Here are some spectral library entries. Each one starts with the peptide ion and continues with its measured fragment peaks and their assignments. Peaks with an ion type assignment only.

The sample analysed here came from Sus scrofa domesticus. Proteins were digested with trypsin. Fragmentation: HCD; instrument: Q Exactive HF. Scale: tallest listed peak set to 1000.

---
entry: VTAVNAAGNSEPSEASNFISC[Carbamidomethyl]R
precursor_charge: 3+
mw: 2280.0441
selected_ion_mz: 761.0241
m_z: [157.098, 167.081, 173.129, 175.119, 183.113, 185.093, 199.072, 201.124, 217.082, 254.150, 272.161, 285.156, 296.125, 314.136, 335.150, 385.172, 422.182, 535.266, 556.311, 634.289, 682.333, 796.379, 883.412, 954.446, 1014.488, 1083.490, 1170.518, 1249.566, 1250.553, 1267.576]
intensity: [111, 108, 139, 222, 180, 137, 102, 158, 117, 281, 126, 126, 206, 182, 111, 106, 633, 544, 106, 311, 348, 341, 696, 487, 99, 242, 321, 178, 162, 1000]
ion: ["int PS-28", "int PS-18", "a2", "y1", "b2-18", "int PS", "int SE-18", "b2", "int SE", "b3-18", "b3", "int AVN", "int SEP-18", "int SEP", "y2", "int PSEA", "y3", "y4", "b6", "y11(2+)", "y5", "y6", "y7", "y8", "b11", "y9", "y10", "y11-18", "y11-17", "y11"]
Conf.: 99%